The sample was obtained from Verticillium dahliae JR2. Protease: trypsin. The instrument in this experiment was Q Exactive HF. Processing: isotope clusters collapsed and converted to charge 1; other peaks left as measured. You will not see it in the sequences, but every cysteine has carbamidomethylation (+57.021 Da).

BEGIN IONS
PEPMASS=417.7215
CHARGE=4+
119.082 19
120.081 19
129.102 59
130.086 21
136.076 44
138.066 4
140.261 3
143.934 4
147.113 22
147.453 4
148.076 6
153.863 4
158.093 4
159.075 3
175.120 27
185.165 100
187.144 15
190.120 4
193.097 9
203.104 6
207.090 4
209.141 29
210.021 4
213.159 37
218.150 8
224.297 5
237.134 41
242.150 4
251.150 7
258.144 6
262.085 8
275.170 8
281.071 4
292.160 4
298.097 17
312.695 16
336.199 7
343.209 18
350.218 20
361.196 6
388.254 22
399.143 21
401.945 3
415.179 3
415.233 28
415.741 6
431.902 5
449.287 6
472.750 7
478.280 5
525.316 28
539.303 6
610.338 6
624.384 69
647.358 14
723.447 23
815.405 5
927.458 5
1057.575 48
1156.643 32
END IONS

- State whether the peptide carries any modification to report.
  The answer is no.

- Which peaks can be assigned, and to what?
  y1-NH3 at 158.09, y1 at 175.12, a2 at 187.14, y3 at 343.21, internal HVL at 350.22, internal TCH at 399.14, y8^2+ at 415.23, y12^3+ at 431.90, y9^2+ at 472.75, y5-NH3 at 539.30, y6-NH3 at 610.34, y12^2+ at 647.36, y9-NH3 at 927.46, y10 at 1057.58, y11 at 1156.64

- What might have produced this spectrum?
  1) ITCHVLDTTAGRPAR	confident